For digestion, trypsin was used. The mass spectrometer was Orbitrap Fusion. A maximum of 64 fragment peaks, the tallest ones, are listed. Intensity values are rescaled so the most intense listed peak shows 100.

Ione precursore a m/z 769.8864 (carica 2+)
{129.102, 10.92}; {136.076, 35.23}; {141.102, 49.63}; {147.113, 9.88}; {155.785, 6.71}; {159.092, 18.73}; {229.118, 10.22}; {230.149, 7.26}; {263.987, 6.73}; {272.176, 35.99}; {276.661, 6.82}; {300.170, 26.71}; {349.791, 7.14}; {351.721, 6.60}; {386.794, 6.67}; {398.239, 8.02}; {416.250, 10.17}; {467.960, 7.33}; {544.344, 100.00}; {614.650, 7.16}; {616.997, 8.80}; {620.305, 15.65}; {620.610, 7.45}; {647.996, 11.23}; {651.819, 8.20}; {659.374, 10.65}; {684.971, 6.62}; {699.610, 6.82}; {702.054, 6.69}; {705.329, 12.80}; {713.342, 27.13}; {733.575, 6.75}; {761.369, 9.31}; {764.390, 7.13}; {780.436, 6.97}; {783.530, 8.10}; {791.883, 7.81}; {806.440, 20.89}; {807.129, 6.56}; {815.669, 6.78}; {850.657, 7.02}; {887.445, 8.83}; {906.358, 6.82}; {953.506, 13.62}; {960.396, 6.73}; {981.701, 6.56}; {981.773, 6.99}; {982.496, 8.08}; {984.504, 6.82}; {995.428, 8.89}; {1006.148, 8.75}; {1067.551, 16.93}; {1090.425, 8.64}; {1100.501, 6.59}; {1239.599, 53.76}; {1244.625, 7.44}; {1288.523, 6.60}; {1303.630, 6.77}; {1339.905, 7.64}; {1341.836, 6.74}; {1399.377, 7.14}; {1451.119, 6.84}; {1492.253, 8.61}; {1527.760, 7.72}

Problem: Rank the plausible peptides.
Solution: LWGDNFFDPATKK (confidence 99%)

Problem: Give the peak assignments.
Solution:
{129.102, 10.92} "y1-H2O"; {136.076, 35.23} "?"; {141.102, 49.63} "?"; {147.113, 9.88} "y1"; {155.785, 6.71} "?"; {159.092, 18.73} "immonium W"; {229.118, 10.22} "?"; {230.149, 7.26} "int(TK)"; {263.987, 6.73} "?"; {272.176, 35.99} "a2"; {276.661, 6.82} "?"; {300.170, 26.71} "b2"; {349.791, 7.14} "?"; {351.721, 6.60} "?"; {386.794, 6.67} "?"; {398.239, 8.02} "int(PATK)"; {416.250, 10.17} "?"; {467.960, 7.33} "?"; {544.344, 100.00} "y5"; {614.650, 7.16} "?"; {616.997, 8.80} "?"; {620.305, 15.65} "y11²⁺"; {620.610, 7.45} "?"; {647.996, 11.23} "?"; {651.819, 8.20} "?"; {659.374, 10.65} "y6"; {684.971, 6.62} "?"; {699.610, 6.82} "?"; {702.054, 6.69} "?"; {705.329, 12.80} "?"; {713.342, 27.13} "y12²⁺"; {733.575, 6.75} "?"; {761.369, 9.31} "precursor-NH3²⁺"; {764.390, 7.13} "?"; {780.436, 6.97} "?"; {783.530, 8.10} "?"; {791.883, 7.81} "?"; {806.440, 20.89} "y7"; {807.129, 6.56} "?"; {815.669, 6.78} "?"; {850.657, 7.02} "?"; {887.445, 8.83} "?"; {906.358, 6.82} "?"; {953.506, 13.62} "y8"; {960.396, 6.73} "?"; {981.701, 6.56} "?"; {981.773, 6.99} "?"; {982.496, 8.08} "?"; {984.504, 6.82} "?"; {995.428, 8.89} "b8"; {1006.148, 8.75} "?"; {1067.551, 16.93} "y9"; {1090.425, 8.64} "?"; {1100.501, 6.59} "?"; {1239.599, 53.76} "y11"; {1244.625, 7.44} "?"; {1288.523, 6.60} "?"; {1303.630, 6.77} "?"; {1339.905, 7.64} "?"; {1341.836, 6.74} "?"; {1399.377, 7.14} "?"; {1451.119, 6.84} "?"; {1492.253, 8.61} "?"; {1527.760, 7.72} "?"